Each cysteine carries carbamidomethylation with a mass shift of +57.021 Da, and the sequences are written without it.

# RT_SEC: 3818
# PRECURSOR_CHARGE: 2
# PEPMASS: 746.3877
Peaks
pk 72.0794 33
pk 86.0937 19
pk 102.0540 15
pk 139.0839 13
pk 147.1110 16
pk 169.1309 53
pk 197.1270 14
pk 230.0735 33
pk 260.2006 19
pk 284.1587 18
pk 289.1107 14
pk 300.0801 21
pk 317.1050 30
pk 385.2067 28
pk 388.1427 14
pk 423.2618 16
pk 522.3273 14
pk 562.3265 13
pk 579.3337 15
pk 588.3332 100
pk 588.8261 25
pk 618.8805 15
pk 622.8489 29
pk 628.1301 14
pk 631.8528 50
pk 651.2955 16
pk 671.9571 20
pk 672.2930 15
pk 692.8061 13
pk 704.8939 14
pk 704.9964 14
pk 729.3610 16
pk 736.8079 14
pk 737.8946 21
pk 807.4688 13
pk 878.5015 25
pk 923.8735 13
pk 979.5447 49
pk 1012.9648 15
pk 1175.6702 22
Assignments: [(147.1110, "y1 +K"), (260.2006, "y2 +I"), (423.2618, "y3 +Y"), (522.3273, "y4 +V"), (807.4688, "y7 +DAV"), (878.5015, "y8 +A"), (979.5447, "y9 +T"), (1175.6702, "y11 +PV"), (588.3332, "y11 2+"), (631.8528, "y12 2+ +S"), (230.0735, "b2 +DN"), (317.1050, "b3 +S"), (579.3337, "y11-H2O 2+"), (622.8489, "y12-H2O 2+"), (300.0801, "b3-NH3"), (289.1107, "a3"), (197.1270, "int(PV)"), (284.1587, "int(SPV)"), (385.2067, "int(SPVT)"), (72.0794, "imm V"), (86.0937, "imm L/I")]
Leading candidate: DNSPVTADAVVYIK
P(correct): 0.99
Mods: none
Calculated mass: 1490.7617 Da
Error: -0.6 ppm
Intensity explained: 63%
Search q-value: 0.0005
Source protein: Phosphoesterase (hflC, I3R2N0)
Taxon: Haloferax mediterranei
Observed mass: 1490.761 Da
Stretches of unproven order: D1-N2, P4-V5, D8-V10

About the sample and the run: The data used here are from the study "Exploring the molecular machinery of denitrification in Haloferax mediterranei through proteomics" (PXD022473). The sample derives from Haloferax mediterranei ATCC 33500. Recorded for this sample: strain: R-4 (ATCC 33500); material: membrane fraction (detergent micelles); genotype: wild type; treatment: anaerobic with 50 mM nitrate (denitrifying); time: 6 days anaerobic incubation; medium: 20% salt water with 0.5% yeast extract; extract: Triton X-100 solubilised membrane proteins; method: reversed-phase peptide LC, positive ESI QTOF, Auto MS/MS. Digestion was done with trypsin. These are CID spectra.